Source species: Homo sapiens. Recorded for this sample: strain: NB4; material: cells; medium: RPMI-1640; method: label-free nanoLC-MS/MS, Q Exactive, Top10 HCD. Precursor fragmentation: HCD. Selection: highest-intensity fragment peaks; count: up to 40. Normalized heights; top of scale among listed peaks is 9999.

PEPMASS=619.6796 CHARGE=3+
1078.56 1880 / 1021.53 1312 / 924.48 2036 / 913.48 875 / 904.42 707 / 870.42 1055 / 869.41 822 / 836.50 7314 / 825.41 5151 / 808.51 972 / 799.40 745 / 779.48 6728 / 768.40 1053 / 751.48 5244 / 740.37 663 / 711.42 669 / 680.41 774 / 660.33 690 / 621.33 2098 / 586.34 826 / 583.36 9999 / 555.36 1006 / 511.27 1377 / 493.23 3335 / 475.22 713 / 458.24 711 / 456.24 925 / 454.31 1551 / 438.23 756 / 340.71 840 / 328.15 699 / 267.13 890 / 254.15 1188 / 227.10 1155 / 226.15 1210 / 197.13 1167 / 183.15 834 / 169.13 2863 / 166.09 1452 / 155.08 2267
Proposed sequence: RVVVEPVGPVGFKPETF
Chance of being right: 99%
Precursor mass error: -1.4 ppm
Matched intensity: 87%
Backbone bonds with an ion: 12 of 16
Protein match: Large ribosomal subunit protein mL37 (MRPL37, Q9BZE1)
Protein positions: 395-411
Species: Homo sapiens
Measured neutral mass: 1856.017 Da
Stretches of unproven order: R1-V4, P14-E15
Ion assignments:
1078.56 1880 y10 / 1021.53 1312 y9 / 924.48 2036 y8 / 913.48 875 ? / 904.42 707 ? / 870.42 1055 ? / 869.41 822 ? / 836.50 7314 b8 / 825.41 5151 y7 / 808.51 972 ? / 799.40 745 ? / 779.48 6728 b7 / 768.40 1053 y6 / 751.48 5244 a7 / 740.37 663 ? / 711.42 669 ? / 680.41 774 b6 / 660.33 690 ? / 621.33 2098 y5 / 586.34 826 ? / 583.36 9999 b5 / 555.36 1006 a5 / 511.27 1377 y9^2 / 493.23 3335 y4 / 475.22 713 y4-18 / 458.24 711 ? / 456.24 925 int KPET / 454.31 1551 b4 / 438.23 756 ? / 340.71 840 b6^2 / 328.15 699 int PET / 267.13 890 y2 / 254.15 1188 int PVG / 227.10 1155 int EP / 226.15 1210 int KP / 197.13 1167 int PV / 183.15 834 ? / 169.13 2863 int PV-28 / 166.09 1452 y1 / 155.08 2267 int GP